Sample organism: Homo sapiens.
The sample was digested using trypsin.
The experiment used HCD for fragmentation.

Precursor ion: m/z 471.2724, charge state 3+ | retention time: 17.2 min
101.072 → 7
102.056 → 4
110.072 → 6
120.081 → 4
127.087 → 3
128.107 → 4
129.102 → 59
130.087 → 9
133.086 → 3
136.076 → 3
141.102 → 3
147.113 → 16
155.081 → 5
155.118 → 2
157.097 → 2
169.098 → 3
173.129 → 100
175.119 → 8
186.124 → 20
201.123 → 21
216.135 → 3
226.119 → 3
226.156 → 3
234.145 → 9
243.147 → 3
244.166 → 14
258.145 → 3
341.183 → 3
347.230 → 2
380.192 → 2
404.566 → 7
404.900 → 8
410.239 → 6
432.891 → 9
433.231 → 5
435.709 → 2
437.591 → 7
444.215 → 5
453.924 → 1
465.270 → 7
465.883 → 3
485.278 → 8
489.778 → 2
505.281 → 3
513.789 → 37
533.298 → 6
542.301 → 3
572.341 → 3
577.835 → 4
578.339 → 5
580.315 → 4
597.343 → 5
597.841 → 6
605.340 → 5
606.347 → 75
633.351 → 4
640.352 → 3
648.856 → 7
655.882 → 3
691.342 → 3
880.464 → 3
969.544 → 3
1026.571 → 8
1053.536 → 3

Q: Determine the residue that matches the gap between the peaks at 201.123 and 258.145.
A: The distance between the peaks is 57.022, which fits the residue mass of glycine (G), 57.021.

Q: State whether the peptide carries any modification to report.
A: No, nothing to report.

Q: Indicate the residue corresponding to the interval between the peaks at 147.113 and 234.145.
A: The interval measures 87.032 and matches serine (S), residue mass 87.032.

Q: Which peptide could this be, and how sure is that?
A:
1. TVGKGPGSRPQISK - 99%

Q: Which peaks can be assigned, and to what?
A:
101.07	Q immonium
127.09	int. GP-28
129.10	y1-18
130.09	y1-17
147.11	y1
155.08	int. GP
157.10	int. VG
173.13	a2
186.12	int. GK
201.12	b2
216.14	y2-18
226.12	int. PQ
234.15	y2
243.15	int. GKG
258.15	b3
347.23	y3
404.57	y12^3
404.90	y12^3 iso1
437.59	y13^3
465.27	parent-18^3
485.28	y9^2
513.79	y10^2
533.30	b11^2
572.34	y5
577.84	y11^2
578.34	y11^2 iso1
580.32	b7-17
606.35	y12^2
633.35	b13^2
655.88	y13^2
969.54	y9
1026.57	y10